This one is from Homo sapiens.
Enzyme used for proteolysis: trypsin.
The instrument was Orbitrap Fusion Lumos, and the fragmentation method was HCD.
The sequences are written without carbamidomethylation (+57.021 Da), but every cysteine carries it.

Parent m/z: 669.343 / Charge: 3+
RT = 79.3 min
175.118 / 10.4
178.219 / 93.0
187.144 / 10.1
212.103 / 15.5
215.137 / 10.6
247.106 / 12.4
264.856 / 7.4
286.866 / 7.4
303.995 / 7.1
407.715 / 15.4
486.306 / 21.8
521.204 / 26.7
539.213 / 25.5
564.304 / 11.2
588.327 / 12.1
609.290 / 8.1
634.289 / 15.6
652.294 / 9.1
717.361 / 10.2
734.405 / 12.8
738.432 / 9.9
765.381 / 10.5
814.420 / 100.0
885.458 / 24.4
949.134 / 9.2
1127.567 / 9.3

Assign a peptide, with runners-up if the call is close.
[Gln->pyro-Glu]-QYYTLLNK[GG]APEYLHR - 0.99

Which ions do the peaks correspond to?
y1+ = 175.118, y4+ = 588.327, y5+ = 717.361, y6+ = 814.420, y6++ = 407.715, y7+ = 885.458, y8++ = 564.304, y11++ = 734.405, b4+ = 539.213, b5+ = 652.294, b6+ = 765.381, b4-H2O+ = 521.204, b5-H2O+ = 634.289, a2+ = 247.106, internal-TL-CO = 187.144, internal-TL = 215.137

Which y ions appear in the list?
y1, y4, y5, y6, y7, y8 and y11.

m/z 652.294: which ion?
m/z 652.294 = b5+; the first 5 residues (QYYTL), charge 1+.